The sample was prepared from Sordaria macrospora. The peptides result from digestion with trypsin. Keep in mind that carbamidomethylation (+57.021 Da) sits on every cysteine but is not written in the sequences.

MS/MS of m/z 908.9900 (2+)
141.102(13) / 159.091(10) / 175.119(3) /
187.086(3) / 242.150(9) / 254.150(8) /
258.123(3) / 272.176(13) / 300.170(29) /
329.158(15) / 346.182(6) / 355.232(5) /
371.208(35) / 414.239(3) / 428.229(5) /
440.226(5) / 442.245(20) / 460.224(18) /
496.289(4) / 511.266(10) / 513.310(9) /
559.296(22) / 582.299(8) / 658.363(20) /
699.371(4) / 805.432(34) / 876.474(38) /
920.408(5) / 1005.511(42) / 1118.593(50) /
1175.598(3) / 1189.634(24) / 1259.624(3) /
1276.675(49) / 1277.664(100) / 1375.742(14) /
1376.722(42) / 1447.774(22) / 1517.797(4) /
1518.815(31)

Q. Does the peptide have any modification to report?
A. The answer is no.

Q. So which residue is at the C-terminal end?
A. Arginine, i.e. R.

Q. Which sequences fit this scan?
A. LWAAVSALEAFVVNNGR
Certainty: very high

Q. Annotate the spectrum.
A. 159.091 [immonium W], 175.119 [y1], 242.150 [int. AAV], 258.123 [int. WA], 272.176 [a2], 300.170 [b2], 329.158 [y3-NH3], 346.182 [y3], 371.208 [b3], 428.229 [int. WAAV], 442.245 [b4], 460.224 [y4], 559.296 [y5], 658.363 [y6], 805.432 [y7], 876.474 [y8], 1005.511 [y9], 1118.593 [y10], 1189.634 [y11], 1259.624 [y12-NH3], 1276.675 [y12], 1375.742 [y13], 1517.797 [y15]

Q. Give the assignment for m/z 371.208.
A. m/z 371.208 is due to b3, that is, the first 3 residues (LWA), charge 1+.

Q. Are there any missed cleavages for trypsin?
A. Zero.

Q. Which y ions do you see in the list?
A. y1, y3, y4, y5, y6, y7, y8, y9, y10, y11, y12, y13 and y15.

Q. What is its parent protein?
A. Ornithine carbamoyltransferase, mitochondrial (SMACR_02389, A0A8S8ZQK0), residues 345 to 361.